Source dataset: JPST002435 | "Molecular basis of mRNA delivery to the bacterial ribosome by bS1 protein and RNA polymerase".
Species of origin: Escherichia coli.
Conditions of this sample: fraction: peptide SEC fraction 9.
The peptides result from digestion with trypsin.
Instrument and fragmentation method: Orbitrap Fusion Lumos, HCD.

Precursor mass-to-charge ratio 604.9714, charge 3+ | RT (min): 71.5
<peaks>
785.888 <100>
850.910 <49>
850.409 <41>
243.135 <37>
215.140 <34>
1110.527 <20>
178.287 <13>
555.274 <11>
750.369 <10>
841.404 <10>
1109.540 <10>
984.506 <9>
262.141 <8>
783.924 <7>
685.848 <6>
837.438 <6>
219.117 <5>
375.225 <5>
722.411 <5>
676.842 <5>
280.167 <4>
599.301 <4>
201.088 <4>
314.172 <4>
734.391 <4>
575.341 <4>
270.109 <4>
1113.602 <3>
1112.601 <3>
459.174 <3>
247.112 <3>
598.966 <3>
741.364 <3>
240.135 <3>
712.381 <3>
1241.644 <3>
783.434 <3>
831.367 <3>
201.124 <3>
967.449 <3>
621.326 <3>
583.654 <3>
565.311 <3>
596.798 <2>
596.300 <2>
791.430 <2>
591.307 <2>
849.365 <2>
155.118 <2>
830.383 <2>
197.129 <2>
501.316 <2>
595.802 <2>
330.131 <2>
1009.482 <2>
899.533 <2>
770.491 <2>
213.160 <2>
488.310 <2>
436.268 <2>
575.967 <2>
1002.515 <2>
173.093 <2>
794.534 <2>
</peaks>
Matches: {"IEAEEEKFDFSILDK": 0.99}
Chemical formula: C82H125N17O29 | Calculated mass: 1811.8829 Da | Share of listed intensity explained: 73% | Bond coverage: 13 of 14 | From protein: tRNA sulfurtransferase (thiI, Q8XE74) | Residues: 360-374 | Residues whose order the peaks leave open: D14-K15
Assignments:
<peaks>
785.888 <100> y13++
850.910 <49> y14++ 13C
850.409 <41> y14++
243.135 <37> b2+
215.140 <34> a2+
1110.527 <20> n/a
178.287 <13> n/a
555.274 <11> n/a
750.369 <10> y12++
841.404 <10> y14-H2O++
1109.540 <10> n/a
984.506 <9> y8+
262.141 <8> y2+
783.924 <7> n/a
685.848 <6> y11++
837.438 <6> y7+
219.117 <5> n/a
375.225 <5> y3+
722.411 <5> y6+
676.842 <5> y11-H2O++
280.167 <4> n/a
599.301 <4> parent-H2O+++ 13C
201.088 <4> internal EA
314.172 <4> b3+
734.391 <4> n/a
575.341 <4> y5+
270.109 <4> n/a
1113.602 <3> y9+ 13C
1112.601 <3> y9+
459.174 <3> internal EAEE
247.112 <3> n/a
598.966 <3> parent-H2O+++
741.364 <3> y12-H2O++
240.135 <3> n/a
712.381 <3> n/a
1241.644 <3> y10+
783.434 <3> n/a
831.367 <3> n/a
201.124 <3> internal SI
967.449 <3> n/a
621.326 <3> y10++
583.654 <3> n/a
565.311 <3> n/a
596.798 <2> n/a
596.300 <2> n/a
791.430 <2> n/a
591.307 <2> n/a
849.365 <2> n/a
155.118 <2> n/a
830.383 <2> n/a
197.129 <2> n/a
501.316 <2> n/a
595.802 <2> n/a
330.131 <2> internal EAE
1009.482 <2> n/a
899.533 <2> n/a
770.491 <2> n/a
213.160 <2> n/a
488.310 <2> y4+
436.268 <2> n/a
575.967 <2> n/a
1002.515 <2> n/a
173.093 <2> internal EA-CO
794.534 <2> n/a
</peaks>